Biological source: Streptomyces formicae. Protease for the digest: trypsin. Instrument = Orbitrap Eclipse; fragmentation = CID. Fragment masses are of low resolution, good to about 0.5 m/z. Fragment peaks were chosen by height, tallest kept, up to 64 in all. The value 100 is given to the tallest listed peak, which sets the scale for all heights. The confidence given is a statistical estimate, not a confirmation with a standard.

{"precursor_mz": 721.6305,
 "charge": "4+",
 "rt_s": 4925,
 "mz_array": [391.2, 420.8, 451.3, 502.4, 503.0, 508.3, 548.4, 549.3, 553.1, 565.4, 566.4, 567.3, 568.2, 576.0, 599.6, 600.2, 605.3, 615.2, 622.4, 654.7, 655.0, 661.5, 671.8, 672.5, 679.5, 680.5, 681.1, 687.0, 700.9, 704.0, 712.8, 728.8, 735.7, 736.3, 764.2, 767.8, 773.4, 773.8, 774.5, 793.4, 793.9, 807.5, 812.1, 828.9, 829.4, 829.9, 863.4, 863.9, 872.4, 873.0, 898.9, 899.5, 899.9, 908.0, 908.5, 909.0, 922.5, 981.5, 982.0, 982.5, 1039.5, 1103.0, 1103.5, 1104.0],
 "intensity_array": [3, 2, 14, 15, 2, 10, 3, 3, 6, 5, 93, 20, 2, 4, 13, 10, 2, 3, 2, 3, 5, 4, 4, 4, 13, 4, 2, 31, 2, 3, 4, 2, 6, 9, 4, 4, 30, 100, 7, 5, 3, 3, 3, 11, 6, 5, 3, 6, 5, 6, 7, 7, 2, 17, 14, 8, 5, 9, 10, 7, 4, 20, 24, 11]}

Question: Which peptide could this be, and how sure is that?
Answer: [TMTpro]-VLHDAYPELNEASAFDQIDK[TMTpro] (prob. 0.99)

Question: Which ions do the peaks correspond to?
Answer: 451.3 y1 | 566.4 y2 | 679.5 y3 | 807.5 y4 | 922.5 y5 | 502.4 b6^2 | 793.4 b11^2 | 828.9 b12^2 | 908.0 b14^2 | 981.5 b15^2 | 1103.5 b17^2 | 548.4 y2-18 | 661.5 y3-18 | 567.3 y2 iso1 | 680.5 y3 iso1

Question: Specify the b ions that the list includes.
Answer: b6, b11, b12, b14, b15 and b17.

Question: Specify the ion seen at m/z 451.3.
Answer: At m/z 451.3 the ion is y1, which denotes the last residue (K), charge 1+.

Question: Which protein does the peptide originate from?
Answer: Elongation factor Tu (tuf, A0A291QDM5), residues 35 to 54.